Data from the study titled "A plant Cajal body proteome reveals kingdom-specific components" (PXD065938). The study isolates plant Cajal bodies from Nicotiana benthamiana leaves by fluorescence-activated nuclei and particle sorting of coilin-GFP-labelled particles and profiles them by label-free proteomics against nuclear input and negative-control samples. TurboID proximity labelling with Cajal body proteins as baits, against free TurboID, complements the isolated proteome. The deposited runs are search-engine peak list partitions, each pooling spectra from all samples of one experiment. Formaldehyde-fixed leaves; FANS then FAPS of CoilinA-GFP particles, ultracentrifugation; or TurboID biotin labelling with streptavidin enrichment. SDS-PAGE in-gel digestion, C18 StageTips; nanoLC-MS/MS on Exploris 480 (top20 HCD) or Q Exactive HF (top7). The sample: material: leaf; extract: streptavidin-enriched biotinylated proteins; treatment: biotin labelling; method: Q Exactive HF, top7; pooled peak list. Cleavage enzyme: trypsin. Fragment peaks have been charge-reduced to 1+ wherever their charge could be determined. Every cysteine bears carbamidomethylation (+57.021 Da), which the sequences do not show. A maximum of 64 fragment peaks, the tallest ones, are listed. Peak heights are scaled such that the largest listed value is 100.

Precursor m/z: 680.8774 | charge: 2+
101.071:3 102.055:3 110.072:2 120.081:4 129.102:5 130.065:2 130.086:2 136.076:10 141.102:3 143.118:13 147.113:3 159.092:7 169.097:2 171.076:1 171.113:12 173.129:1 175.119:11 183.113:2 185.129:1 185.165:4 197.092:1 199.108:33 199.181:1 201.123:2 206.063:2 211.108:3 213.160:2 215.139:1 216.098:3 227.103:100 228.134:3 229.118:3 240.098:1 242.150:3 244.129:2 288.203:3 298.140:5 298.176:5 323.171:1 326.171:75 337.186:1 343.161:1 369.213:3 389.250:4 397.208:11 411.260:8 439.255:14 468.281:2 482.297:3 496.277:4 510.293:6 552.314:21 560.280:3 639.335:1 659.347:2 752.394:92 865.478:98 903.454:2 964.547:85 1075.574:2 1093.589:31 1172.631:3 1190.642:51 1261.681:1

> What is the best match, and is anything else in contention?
{"VAPEVIAEYTIR": "99%"}

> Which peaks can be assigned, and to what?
{"175.12": "y1", "288.20": "y2", "389.25": "y3", "552.31": "y4", "752.39": "y6", "865.48": "y7", "964.55": "y8", "1093.59": "y9", "1190.64": "y10", "1261.68": "y11", "171.11": "b2", "397.21": "b4", "496.28": "b5", "1075.57": "y9-18", "1172.63": "y10-18", "143.12": "a2", "369.21": "a4", "468.28": "a5", "141.10": "internal AP-28", "169.10": "internal AP", "185.13": "internal IA", "185.17": "internal VI-28", "199.11": "internal PE-28", "201.12": "internal EV-28", "211.11": "internal EV-18", "213.16": "internal VI", "215.14": "internal TI", "227.10": "internal PE", "229.12": "internal EV", "298.14": "internal APE", "326.17": "internal PEV", "439.26": "internal PEVI", "510.29": "internal PEVIA", "639.34": "internal PEVIAE", "102.06": "imm(E)", "136.08": "imm(Y)"}

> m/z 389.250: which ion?
The peak at m/z 389.250 is y3: the last 3 residues (TIR), charge 1+.